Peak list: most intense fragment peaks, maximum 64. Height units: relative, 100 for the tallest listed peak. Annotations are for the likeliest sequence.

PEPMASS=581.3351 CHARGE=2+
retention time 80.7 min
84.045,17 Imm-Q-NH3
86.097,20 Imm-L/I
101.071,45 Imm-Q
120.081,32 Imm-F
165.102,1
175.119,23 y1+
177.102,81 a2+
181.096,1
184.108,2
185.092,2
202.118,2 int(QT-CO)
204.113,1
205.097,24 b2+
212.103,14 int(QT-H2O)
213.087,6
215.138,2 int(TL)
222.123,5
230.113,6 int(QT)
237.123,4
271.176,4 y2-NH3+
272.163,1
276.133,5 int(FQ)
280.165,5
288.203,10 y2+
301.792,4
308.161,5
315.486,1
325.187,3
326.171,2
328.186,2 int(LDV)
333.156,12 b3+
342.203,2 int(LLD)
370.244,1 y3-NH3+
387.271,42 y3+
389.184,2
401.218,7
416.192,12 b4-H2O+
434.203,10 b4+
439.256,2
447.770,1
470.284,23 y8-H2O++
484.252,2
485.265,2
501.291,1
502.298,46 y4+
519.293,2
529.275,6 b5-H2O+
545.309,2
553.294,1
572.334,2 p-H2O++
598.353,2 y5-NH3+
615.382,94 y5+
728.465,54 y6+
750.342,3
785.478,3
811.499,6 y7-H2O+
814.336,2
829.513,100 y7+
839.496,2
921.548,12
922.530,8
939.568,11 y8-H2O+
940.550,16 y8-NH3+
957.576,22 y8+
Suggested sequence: GFQTLLDVLR - 99%
Modified residues: none
Monoisotopic mass: 1160.6554 Da
Mass error: +0.2 ppm
Matched intensity: 89%
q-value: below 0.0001
Protein match: Beige protein homolog 1 (SMACR_01350, A0A8S8ZYA7)
Location: 81-90
Precursor neutral mass: 1160.656 Da
Order taken from the database: G1-F2

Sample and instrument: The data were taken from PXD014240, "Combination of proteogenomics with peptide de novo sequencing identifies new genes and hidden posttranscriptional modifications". The biological source of the sample is Sordaria macrospora. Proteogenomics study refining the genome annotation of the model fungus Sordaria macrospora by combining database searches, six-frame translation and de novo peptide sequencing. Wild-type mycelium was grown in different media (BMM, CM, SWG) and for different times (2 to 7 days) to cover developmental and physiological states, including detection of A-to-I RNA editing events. Protease for the digest: trypsin.